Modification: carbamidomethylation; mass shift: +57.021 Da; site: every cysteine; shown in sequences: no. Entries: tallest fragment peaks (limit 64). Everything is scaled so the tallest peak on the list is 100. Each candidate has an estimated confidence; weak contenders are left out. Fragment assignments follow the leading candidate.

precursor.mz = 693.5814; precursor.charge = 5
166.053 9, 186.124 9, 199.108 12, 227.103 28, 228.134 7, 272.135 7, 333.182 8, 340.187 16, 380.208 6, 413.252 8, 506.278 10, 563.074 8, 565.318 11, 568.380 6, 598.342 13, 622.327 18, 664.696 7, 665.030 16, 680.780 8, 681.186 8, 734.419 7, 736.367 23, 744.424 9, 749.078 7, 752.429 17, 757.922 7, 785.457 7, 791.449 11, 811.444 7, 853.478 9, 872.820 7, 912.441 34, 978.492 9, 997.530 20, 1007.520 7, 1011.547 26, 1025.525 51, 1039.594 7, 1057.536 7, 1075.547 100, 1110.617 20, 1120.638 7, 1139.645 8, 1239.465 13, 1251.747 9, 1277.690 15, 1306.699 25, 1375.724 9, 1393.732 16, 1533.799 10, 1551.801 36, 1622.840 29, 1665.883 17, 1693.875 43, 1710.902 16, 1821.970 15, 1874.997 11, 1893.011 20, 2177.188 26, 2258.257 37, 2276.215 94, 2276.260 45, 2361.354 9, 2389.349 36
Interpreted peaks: 166.05 -> y1 | 622.33 -> y6 | 736.37 -> y7 | 978.49 -> y9 | 1075.55 -> y10 | 272.14 -> b2 | 912.44 -> b9 | 1025.53 -> b10 | 380.21 -> b11+++ | 1306.70 -> b13 | 1393.73 -> b14 | 1551.80 -> b16 | 1622.84 -> b17 | 1693.88 -> b18 | 1821.97 -> b19 | 1893.01 -> b20 | 664.70 -> b21+++ | 2177.19 -> b23 | 2276.26 -> b24 | 2389.35 -> b25 | 785.46 -> y8-CH4SO | 1011.55 -> y10-CH4SO | 1057.54 -> y10-H2O | 1007.52 -> b10-H2O | 1375.72 -> b14-H2O | 1533.80 -> b16-H2O | 1875.00 -> b20-H2O | 2258.26 -> b24-H2O | 997.53 -> a10 | 1665.88 -> a18 | 2361.35 -> a25 | 680.78 -> p-CH4SO^5 | 186.12 -> int. GK | 199.11 -> int. PE-CO | 227.10 -> int. PE | 228.13 -> int. NI | 340.19 -> int. IPE | 413.25 -> int. LNGK | 665.03 -> b21+++ iso1
Potential peptides:
- RDGRGAGQNIIPASTGAAKAVGKVIPELNGKLTGM[Oxidation]	0.99
Calculated monoisotopic mass: 3462.8729 Da | Error: -0.7 ppm | Share of listed intensity explained: 71% | Cleavages seen: 19 of 34 | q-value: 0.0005 | Precursor neutral mass: 3462.871 Da | Cleavage: one end was not made by the enzyme

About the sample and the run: The specimen is from Caenorhabditis elegans. The proteins were cleaved with chymotrypsin.